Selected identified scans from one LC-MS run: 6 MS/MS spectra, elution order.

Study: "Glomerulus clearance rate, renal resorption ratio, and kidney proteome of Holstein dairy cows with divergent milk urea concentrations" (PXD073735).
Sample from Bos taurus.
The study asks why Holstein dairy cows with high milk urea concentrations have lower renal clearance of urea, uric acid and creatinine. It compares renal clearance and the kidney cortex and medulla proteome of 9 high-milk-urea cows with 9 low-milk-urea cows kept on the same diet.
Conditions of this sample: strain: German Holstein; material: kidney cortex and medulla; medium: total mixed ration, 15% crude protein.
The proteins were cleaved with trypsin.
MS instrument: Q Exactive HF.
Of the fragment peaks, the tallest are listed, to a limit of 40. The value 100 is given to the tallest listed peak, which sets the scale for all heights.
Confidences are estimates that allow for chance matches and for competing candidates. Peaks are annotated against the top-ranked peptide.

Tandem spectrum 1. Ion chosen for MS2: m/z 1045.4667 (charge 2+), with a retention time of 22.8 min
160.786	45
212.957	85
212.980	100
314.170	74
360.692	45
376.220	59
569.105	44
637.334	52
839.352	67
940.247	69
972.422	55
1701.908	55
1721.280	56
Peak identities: 376.220 y4 | 839.352 y16^2 | 314.170 b3 +LEA | 637.334 b6 +VSH | 972.422 b19^2
Ranking:
- LEAVSHASDTHC[+71.0371]GYGDSAAK, very likely, 90%

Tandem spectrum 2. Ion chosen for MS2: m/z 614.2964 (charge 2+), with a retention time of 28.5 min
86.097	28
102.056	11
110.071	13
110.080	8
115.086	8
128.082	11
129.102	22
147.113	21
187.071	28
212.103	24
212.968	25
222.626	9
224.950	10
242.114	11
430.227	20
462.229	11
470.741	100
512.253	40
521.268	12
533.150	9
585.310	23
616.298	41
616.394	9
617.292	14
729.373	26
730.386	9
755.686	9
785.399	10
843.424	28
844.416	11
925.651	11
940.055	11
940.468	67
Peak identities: 147.113 y1 +K | 430.227 y4 +GPE | 616.298 y6 +GE | 729.373 y7 +L | 843.424 y8 +N | 940.468 y9 +P | 470.741 y9^2 | 521.268 y10^2 +T | 187.071 b2 +AD | 129.102 y1-18 | 462.229 y9-17^2 | 512.253 y10-18^2 | 212.103 PN internal | 86.097 imm L/I | 102.056 imm E
Ranking:
- ADTPNLGEGPEK, near certain, 99%

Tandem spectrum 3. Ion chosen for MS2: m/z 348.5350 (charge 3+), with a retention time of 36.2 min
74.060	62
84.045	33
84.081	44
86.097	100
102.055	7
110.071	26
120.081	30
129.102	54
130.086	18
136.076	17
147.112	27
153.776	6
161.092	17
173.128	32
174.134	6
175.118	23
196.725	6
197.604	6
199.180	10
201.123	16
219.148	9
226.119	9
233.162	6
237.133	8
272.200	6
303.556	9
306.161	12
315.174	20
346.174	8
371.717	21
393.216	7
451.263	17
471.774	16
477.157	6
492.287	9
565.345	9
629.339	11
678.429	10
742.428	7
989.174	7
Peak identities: 147.112 y1 +K | 74.060 y1^2 | 393.216 y3 +M[+15.9949]V | 492.287 y4 +V | 629.339 y5 +H | 315.174 y5^2 | 742.428 y6 +L | 371.717 y6^2 | 471.774 y8^2 +SI | 129.102 y1-18 | 130.086 y1-17 | 565.345 y5-64 | 678.429 y6-64 | 161.092 a2 | 173.128 SI-28 internal | 201.123 SI internal | 237.133 HV internal | 451.263 SILH internal | 84.081 imm K-17 | 86.097 imm L/I | 110.071 imm H
Ranking:
- TSILHVM[+15.9949]VK, near certain, 99%

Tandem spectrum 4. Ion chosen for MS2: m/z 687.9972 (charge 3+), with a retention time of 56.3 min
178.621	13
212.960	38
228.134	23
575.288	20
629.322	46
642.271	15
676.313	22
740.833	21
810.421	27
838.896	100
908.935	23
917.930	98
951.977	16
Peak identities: 575.288 y8^2 | 676.313 y10^2 +SD | 740.833 y11^2 +E | 838.896 y13^2 +PV | 917.930 y15^2 +GT | 228.134 b2 +VQ
Ranking:
- VQGTPVESDEMRPQWFR, very likely, 90%

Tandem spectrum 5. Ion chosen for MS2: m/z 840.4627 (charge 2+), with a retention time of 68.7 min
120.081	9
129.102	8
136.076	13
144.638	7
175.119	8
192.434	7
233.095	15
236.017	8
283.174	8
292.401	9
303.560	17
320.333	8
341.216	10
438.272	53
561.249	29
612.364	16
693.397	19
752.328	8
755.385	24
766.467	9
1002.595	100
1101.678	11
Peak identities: 341.216 y3 +PPK | 438.272 y4 +P | 693.397 y7 +PAS | 1002.595 y10 +PVL | 1101.678 y11 +V | 233.095 b2 +TM | 129.102 y1-18 | 561.249 b6-18 | 120.081 imm F
Ranking:
- TMFAGAVPVLPASPPPK, very likely, 90%

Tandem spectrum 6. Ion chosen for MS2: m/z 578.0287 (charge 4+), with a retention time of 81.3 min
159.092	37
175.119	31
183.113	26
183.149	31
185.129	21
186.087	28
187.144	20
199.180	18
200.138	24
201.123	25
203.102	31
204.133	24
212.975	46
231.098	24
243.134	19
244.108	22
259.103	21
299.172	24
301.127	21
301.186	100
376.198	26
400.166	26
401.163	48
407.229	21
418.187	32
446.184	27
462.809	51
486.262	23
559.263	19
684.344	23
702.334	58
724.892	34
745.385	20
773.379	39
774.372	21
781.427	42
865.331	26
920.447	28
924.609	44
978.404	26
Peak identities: 204.133 y2 +GK | 301.186 y3 +P | 486.262 y5 +GQ | 702.334 y7 +SE | 773.379 y8 +A | 920.447 y9 +F | 301.127 b2 +YH | 865.331 b7 | 978.404 b8 +L
Ranking:
- YHDFGC[+71.0371]ALLANLFASEGQPGK, very likely, 90%